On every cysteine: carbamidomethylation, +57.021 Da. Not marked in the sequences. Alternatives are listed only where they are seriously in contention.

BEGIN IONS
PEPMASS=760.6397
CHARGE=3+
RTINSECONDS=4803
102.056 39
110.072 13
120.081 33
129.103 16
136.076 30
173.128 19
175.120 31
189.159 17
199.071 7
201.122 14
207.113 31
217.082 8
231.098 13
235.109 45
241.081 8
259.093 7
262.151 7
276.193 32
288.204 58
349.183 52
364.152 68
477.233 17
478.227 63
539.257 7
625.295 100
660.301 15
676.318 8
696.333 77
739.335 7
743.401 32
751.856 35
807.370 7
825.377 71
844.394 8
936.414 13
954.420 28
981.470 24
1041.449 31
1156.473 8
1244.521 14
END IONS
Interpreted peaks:
175.120 y1 +R
262.151 y2 +S
349.183 y3 +S
478.227 y4 +E
625.295 y5 +F
696.333 y6 +A
825.377 y7 +E
954.420 y8 +E
1041.449 y9 +S
1156.473 y10 +D
235.109 b2 +YA
364.152 b3 +E
477.233 b4 +I
807.370 y7-18
936.414 y8-18
207.113 a2
173.128 int IS-28
199.071 int SE-18
201.122 int IS
217.082 int SE
231.098 int EE-28
241.081 int EE-18
259.093 int EE
102.056 E immonium
120.081 F immonium
136.076 Y immonium
Best candidate: YAEISSDEDNDSEEAFESSR
Reliability: 99%
Not ruled out: none
Modified residues: none
Molecular formula: C92H134N24O44
Theoretical neutral mass: 2278.8986 Da
Mass error: -0.6 ppm
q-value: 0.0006

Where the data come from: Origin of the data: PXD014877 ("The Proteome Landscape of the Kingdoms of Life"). Recorded for this sample: organism: Gallus gallus; fraction: high-pH fraction 7. The proteins underwent trypsin digestion. Fragmentation was carried out by HCD, with Q Exactive as the instrument.